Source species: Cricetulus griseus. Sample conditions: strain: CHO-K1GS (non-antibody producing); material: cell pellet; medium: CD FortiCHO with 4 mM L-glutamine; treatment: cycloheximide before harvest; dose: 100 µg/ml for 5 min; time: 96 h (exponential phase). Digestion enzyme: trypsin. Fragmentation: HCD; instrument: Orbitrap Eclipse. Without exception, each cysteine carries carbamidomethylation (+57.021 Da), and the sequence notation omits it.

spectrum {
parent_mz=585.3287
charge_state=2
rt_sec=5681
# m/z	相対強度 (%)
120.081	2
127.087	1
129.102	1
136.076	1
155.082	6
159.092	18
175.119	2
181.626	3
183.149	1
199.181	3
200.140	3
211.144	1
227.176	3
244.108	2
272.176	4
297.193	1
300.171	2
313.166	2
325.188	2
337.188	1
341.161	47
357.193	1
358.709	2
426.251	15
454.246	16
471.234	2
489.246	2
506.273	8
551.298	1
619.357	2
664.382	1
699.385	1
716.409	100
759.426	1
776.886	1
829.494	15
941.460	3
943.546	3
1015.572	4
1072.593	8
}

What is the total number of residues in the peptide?
10 amino acid residues.

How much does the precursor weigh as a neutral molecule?
Evaluating 2 × (m/z − 1.00728) gives 1168.643 Da.

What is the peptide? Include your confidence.
* PGWLPLPSFR | secure, 99%

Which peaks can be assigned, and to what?
y1 (175.119) | y4 (506.273) | y5 (619.357) | y6 (716.409) | y6++ (358.709) | y7 (829.494) | y8 (1015.572) | y9 (1072.593) | b2 (155.082) | b3 (341.161) | b4 (454.246) | b5 (551.298) | b6 (664.382) | y4-NH3 (489.246) | y6-NH3 (699.385) | a2 (127.087) | a3 (313.166) | a4 (426.251) | int(LP-CO) (183.149) | int(LP) (211.144) | int(GW) (244.108) | int(WL-CO) (272.176) | int(WL) (300.171) | int(GWL) (357.193) | imm F (120.081) | imm W (159.092)

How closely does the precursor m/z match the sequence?
Since the calculated m/z is 585.3269, the error works out to +3.0 ppm.

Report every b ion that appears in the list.
b2, b3, b4, b5 and b6.

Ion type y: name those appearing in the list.
y1, y4, y5, y6, y7, y8 and y9.